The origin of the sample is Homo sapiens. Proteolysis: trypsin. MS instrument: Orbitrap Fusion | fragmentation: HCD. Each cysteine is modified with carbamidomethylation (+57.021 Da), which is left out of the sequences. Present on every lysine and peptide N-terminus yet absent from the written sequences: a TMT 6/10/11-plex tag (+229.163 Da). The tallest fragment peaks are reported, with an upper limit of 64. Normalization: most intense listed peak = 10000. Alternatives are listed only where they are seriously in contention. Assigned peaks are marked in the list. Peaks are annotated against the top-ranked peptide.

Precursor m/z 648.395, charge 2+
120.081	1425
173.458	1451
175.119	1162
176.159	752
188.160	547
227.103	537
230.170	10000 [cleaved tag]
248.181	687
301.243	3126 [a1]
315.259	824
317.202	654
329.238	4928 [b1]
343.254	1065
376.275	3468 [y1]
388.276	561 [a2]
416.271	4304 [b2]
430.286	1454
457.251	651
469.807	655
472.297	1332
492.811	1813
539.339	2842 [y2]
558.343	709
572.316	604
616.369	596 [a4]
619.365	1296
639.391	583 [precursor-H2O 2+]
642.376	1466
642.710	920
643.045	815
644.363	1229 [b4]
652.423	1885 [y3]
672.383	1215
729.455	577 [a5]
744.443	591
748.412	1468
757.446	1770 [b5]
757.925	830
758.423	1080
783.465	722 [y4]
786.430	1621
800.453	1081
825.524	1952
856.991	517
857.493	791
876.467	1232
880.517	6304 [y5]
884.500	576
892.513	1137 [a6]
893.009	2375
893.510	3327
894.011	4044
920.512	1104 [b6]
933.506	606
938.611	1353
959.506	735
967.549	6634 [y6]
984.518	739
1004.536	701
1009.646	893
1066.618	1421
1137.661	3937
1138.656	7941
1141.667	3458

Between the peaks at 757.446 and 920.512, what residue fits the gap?
The separation is 163.066, consistent with tyrosine (Y) at residue mass 163.063.

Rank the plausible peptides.
VSPMLYK
Certainty: almost certain

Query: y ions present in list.
y1, y2, y3, y4, y5 and y6.

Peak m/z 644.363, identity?
m/z 644.363 is labelled b4, which refers to the first 4 residues (VSPM), charge 1+.

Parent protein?
Cullin-4A (CUL4A, Q13619), residues 98 to 104.